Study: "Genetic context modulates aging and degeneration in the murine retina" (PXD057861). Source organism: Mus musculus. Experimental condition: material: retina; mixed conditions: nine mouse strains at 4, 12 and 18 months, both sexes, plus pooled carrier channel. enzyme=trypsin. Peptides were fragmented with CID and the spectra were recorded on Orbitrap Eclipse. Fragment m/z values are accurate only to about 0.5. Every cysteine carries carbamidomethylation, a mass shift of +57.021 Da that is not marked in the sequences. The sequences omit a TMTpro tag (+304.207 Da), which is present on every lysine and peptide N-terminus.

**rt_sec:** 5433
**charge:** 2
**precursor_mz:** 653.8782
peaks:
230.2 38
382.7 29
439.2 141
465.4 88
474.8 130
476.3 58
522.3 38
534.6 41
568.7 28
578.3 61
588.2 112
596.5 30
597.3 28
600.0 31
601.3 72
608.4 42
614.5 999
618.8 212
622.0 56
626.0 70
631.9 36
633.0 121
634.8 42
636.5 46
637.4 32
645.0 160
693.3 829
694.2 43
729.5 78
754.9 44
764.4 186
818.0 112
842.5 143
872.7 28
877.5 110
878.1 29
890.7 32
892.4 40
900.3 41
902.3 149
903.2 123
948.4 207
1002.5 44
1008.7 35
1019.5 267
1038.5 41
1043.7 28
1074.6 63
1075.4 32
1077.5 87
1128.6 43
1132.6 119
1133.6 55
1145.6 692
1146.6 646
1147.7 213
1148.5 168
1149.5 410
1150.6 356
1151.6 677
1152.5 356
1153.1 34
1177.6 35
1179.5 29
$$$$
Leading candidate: CLDALAALR
Match probability: 0.99
Modified residues: only the fixed ones | Formula: C50[13C]7H100N14[15N]2O16S | Precursor mass error: +1.5 ppm | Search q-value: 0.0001 | Protein match: Zinc finger RNA-binding protein (Zfr, O88532) | Protein's organism: Mus musculus | Order not shown by the fragments: none
Assigned peaks:
* 614.5 = y_6
* 693.3 = b_3
* 1019.5 = b_7
* 948.4 = b_6
* 764.4 = b_4
* 645.0 = precursor-H2O²⁺
* 842.5 = y_8
* 1132.6 = b_8
* 877.5 = b_5
* 465.4 = b_1
* 729.5 = y_7
* 578.3 = b_2
* 1133.6 = b_8+i
* 694.2 = b_3+i